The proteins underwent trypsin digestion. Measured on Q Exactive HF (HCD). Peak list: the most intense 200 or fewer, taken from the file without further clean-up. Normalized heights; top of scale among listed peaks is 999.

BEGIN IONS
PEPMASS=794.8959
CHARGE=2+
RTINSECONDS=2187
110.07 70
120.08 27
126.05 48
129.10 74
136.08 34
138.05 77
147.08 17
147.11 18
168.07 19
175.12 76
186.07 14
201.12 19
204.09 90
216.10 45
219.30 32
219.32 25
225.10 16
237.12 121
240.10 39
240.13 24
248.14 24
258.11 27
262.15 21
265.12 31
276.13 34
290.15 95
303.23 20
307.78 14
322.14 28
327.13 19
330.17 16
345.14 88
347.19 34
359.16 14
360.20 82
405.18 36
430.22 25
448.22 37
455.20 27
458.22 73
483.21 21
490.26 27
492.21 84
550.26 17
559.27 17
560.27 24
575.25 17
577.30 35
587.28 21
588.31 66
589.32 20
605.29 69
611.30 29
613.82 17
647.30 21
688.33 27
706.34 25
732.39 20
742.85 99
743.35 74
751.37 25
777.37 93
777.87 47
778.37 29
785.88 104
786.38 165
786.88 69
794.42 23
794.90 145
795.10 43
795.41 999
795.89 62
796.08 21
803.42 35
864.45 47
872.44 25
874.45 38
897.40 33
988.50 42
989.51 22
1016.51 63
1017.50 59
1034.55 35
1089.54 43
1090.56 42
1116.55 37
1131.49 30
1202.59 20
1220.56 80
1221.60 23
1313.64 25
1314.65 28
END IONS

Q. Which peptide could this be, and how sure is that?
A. QFSHTNAALEEVSR (prob. 0.90)

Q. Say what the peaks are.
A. 175.12 is y1, 262.15 is y2, 490.26 is y4, 732.39 is y6, 803.42 is y7, 874.45 is y8, 988.50 is y9, 1089.54 is y10, 613.82 is y11^2, 1313.64 is y12, 276.13 is b2, 550.26 is b10^2, 605.29 is y11-NH3^2, 483.21 is b4-NH3, 248.14 is a2, 785.88 is precursor-H2O^2, 786.38 is precursor-NH3^2, 110.07 is imm(H), 120.08 is imm(F), 786.88 is precursor-NH3^2 iso1, 989.51 is y9 iso1, 1090.56 is y10 iso1, 1314.65 is y12 iso1

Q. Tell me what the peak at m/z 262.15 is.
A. The peak at m/z 262.15 comes from y2, that is, the last 2 residues (SR), charge 1+.

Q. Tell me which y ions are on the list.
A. y1, y2, y4, y6, y7, y8, y9, y10, y11 and y12.